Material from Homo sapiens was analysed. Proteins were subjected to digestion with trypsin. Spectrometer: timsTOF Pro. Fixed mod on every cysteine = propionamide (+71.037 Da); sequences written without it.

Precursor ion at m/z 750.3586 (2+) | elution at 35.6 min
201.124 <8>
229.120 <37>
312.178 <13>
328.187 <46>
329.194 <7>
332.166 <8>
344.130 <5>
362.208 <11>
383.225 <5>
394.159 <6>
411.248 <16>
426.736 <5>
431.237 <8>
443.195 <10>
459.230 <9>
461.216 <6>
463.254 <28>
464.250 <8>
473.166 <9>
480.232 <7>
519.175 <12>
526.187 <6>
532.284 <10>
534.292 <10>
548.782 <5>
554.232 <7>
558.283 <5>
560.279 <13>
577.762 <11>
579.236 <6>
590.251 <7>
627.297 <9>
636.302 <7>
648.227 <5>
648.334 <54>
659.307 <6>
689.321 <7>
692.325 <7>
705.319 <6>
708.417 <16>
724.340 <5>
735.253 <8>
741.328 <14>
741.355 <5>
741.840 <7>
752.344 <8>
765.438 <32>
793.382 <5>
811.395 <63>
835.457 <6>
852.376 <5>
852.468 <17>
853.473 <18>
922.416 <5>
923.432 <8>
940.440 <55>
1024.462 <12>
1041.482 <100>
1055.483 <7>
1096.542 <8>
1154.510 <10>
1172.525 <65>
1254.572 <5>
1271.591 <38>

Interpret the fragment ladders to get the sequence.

Precursor m/z 750.3586 at 2+ works out to 1498.703 Da neutral mass.

y-ion series, C-terminus onward, starting at 19.018 (water plus a proton):
y 362.208: +343.190 = an unread stretch
y 463.254: +101.046 = T
y 534.292: +71.038 = A
y 648.334: +114.042 = N
y 811.395: +163.061 = Y
y 940.440: +129.045 = E
y 1041.482: +101.042 = T
y 1172.525: +131.043 = M
y 1271.591: +99.066 = V
Mass difference, last y ion to MH+: 228.12 = a gap, perhaps D + L/I, or E + V

Series: b; read from: N-terminus; start: a proton (1.007):
b2 229.120: +228.113 = a gap, perhaps D + L/I, or E + V, or M + P
b3 328.187: +99.067 = V
b4 459.230: +131.043 = M
b5 560.279: +101.049 = T
b6 689.321: +129.042 = E
b7 852.376: +163.055 = Y

That gives [gap 228.113]VMTEYNAT[gap 343.190]; these steps do not settle the rest.

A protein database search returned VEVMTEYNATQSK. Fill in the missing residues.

228.113: VE, 228.111 by calculation
343.190: QSK, 343.186 by calculation
The peptide's calculated mass is 1498.697 Da.

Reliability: 0.99
Fragment matches: 201.12 a2, 229.12 b2, 328.19 b3, 332.17 int(VMT), 362.21 y3, 394.16 int(TEY), 431.24 a4, 459.23 b4, 463.25 y4, 532.28 a5, 534.29 y5, 560.28 b5, 577.76 y10-H2O 2+, 627.30 y11-H2O 2+, 636.30 y11 2+, 648.33 y6, 689.32 b6, 741.36 precursor-H2O 2+, 741.84 precursor-NH3 2+, 793.38 y7-H2O, 811.40 y7, 852.38 b7, 922.42 y8-H2O, 940.44 y8, 1024.46 y9-NH3, 1041.48 y9, 1154.51 y10-H2O, 1172.53 y10, 1254.57 y11-NH3, 1271.59 y11